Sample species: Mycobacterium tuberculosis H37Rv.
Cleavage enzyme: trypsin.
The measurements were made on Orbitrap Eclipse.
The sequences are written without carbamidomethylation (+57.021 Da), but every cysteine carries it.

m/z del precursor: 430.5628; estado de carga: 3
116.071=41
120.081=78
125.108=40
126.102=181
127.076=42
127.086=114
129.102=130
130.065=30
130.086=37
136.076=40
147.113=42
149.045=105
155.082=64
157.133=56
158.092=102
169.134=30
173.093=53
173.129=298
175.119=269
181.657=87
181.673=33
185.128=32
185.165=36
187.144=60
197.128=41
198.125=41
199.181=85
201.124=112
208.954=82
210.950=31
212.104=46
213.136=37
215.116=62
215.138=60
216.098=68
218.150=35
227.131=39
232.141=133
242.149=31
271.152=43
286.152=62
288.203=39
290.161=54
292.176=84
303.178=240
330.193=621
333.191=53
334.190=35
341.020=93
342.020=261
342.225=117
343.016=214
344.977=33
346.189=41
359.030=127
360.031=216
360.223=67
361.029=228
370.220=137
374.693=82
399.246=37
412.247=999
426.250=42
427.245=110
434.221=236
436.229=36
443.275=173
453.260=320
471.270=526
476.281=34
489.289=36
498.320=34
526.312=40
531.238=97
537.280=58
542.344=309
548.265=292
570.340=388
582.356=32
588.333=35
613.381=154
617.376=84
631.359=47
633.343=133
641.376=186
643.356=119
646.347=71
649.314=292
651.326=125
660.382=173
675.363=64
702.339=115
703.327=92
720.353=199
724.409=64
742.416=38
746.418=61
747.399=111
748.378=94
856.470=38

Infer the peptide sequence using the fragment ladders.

The precursor sits at m/z 430.5628 with charge 3+, so the neutral mass is 1288.667 Da.

y ladder (C-terminus first), start = water + proton (19.018):
y1 175.119: +156.101 = R
y2 232.141: +57.022 = G
y3 303.178: +71.037 = A
y4 434.221: +131.043 = M
y5 548.265: +114.044 = N
y6 649.314: +101.049 = T
y7 720.353: +71.039 = A
From the last y ion up to MH+: 569.32 = a gap (residues unknown)

Series: b; read from: N-terminus; start: a proton (1.007):
b? 271.152: +270.145 = a gap (could be N + R, in either order)
b? 370.220: +99.068 = V
b? 471.270: +101.050 = T
b? 570.340: +99.070 = V
b? 641.376: +71.036 = A
b? 742.416: +101.040 = T
b? 856.470: +114.054 = N

Putting the steps together: (270.145 Da)VTVATNMAGR. This is not a full sequence.

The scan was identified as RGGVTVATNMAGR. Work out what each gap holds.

270.145 = RGG (calculated 270.144)
Whole peptide: calculated 1288.667 Da, measured 1288.667.

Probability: 99%
Labelled peaks: 175.119 (y1); 232.141 (y2); 303.178 (y3); 434.221 (y4); 548.265 (y5); 649.314 (y6); 720.353 (y7); 271.152 (b3); 370.220 (b4); 471.270 (b5); 570.340 (b6); 641.376 (b7); 742.416 (b8); 856.470 (b9); 158.092 (y1-NH3); 215.116 (y2-NH3); 286.152 (y3-NH3); 531.238 (y5-NH3); 702.339 (y7-H2O); 703.327 (y7-NH3); 127.076 (b3-H2O 2+); 453.260 (b5-H2O); 227.131 (b5-H2O 2+); 724.409 (b8-H2O); 342.225 (a4); 443.275 (a5); 542.344 (a6); 613.381 (a7)